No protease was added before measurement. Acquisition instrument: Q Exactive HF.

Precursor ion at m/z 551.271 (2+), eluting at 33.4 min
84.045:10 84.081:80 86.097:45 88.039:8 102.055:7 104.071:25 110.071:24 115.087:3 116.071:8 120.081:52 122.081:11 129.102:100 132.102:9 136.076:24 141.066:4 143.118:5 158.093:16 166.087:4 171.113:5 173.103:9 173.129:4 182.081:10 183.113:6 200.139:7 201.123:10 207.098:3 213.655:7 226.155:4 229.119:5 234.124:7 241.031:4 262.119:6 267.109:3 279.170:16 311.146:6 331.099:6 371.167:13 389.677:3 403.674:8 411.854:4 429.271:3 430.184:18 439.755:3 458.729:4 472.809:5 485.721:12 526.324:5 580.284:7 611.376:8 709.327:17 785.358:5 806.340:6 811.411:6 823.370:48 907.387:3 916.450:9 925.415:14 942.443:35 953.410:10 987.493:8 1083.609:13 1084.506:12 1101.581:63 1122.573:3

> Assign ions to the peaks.
y1 +L	132.102
y2 +F	279.170
y7	916.450
y7^2+	458.729
y8 +A	987.493
b5	580.284
b6 +E	709.327
b7 +N	823.370
b8^2+ +F	485.721
b7-NH3	806.340
b7-NH3^2+	403.674
b8-NH3	953.410
a2	158.093
E-H2O immonium	84.045
K-NH3 immonium	84.081
L/I immonium	86.097
E immonium	102.055
H immonium	110.071
F immonium	120.081

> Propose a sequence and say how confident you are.
NAKEHENFL (99%)

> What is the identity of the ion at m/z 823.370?
The m/z 823.370 peak is b7, meaning the first 7 residues (NAKEHEN), charge 1+.